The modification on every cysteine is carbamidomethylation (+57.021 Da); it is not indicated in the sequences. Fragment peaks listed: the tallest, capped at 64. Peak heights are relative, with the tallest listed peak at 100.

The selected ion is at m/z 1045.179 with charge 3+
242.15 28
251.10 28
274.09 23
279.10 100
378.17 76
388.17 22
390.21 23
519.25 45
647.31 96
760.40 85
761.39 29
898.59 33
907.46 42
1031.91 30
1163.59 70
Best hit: SLLSMLSDLQIYQDSFEQQFLQETNR
Confidence: 60%
Lower-ranked matches: none
Precursor neutral mass: 3132.515 Da
Identified fragments: y5 (647.31); y6 (760.40); y9 (1163.59); y4 (519.25); y7 (907.46); internal LQ (242.15); y3 (390.21)

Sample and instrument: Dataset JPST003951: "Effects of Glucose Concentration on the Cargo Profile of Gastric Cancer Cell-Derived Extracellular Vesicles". The biological source of the sample is Mus musculus. Sample details: strain: GAN-KP gastric cancer cells; material: extracellular vesicles from conditioned medium. Proteolysis: trypsin. The mass spectrometer used for acquisition was Q Exactive.